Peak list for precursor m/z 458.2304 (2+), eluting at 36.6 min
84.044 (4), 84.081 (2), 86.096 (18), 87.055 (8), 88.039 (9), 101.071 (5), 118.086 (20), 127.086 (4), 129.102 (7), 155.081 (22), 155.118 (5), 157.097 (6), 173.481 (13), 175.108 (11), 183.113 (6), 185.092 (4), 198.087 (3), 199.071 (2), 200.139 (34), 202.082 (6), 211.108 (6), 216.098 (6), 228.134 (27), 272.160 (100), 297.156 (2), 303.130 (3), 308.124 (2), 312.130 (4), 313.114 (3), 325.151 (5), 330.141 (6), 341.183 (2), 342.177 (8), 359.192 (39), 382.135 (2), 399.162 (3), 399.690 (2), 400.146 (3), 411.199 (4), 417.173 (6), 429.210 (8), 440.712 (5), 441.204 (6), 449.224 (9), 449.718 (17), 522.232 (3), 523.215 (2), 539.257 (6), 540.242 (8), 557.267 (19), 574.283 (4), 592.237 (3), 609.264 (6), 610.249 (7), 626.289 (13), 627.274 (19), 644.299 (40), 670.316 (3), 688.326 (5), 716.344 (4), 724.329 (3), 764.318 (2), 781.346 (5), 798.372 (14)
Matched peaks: 84.044 is immonium Q-NH3, 86.096 is immonium L/I, 87.055 is a(1), 101.071 is immonium Q, 118.086 is y(1), 127.086 is int. PG-CO, 155.081 is int. PG, 157.097 is y(2)-H2O, 175.108 is y(2), 185.092 is int. SP, 198.087 is int. SQ-H2O, 200.139 is a(2), 202.082 is int. NS, 211.108 is b(2)-NH3, 216.098 is int. SQ, 228.134 is b(2), 272.160 is y(3), 303.130 is int. SQS, 312.130 is int. NSQ-H2O, 325.151 is b(3)-NH3, 330.141 is int. NSQ, 341.183 is y(4)-H2O, 342.177 is b(3), 359.192 is y(4), 411.199 is b(4)-H2O, 417.173 is int. NSQS, 429.210 is b(4), 449.224 is p-H2O^2, 449.718 is p-NH3^2, 539.257 is b(5)-H2O, 540.242 is b(5)-NH3, 557.267 is b(5), 574.283 is y(6), 626.289 is b(6)-H2O, 627.274 is b(6)-NH3, 644.299 is b(6), 670.316 is y(7)-H2O, 688.326 is y(7), 724.329 is b(7)-NH3, 781.346 is b(8)-NH3, 798.372 is b(8)
Candidates, best first:
- NLNSQSPGV - 99%
PTMs: none; Molecular formula: C37H62N12O15; Theoretical neutral mass: 914.4458 Da; Mass error: +0.5 ppm; Bond coverage: 7 of 8; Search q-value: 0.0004; Protein match: tRNA (32-2'-O)-methyltransferase regulator THADA (THADA, Q6YHU6); Protein positions: 670-678; Protein's organism: Homo sapiens; Observed mass: 914.446 Da; Order not fixed by the main ion series: N1-L2

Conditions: The origin of the sample is Homo sapiens. Sample conditions: run type: fraction series; strain: SK-N-MC expressing HLA-A*02:01; material: cells; health: Ewing sarcoma; treatment: interferon gamma; dose: 100 IU/mL; time: 24 h; extract: HLA class I peptides (bb7.2 immunoprecipitation); fraction: 10. There was no protease digestion in this experiment. Data were collected with HCD fragmentation on Orbitrap Fusion.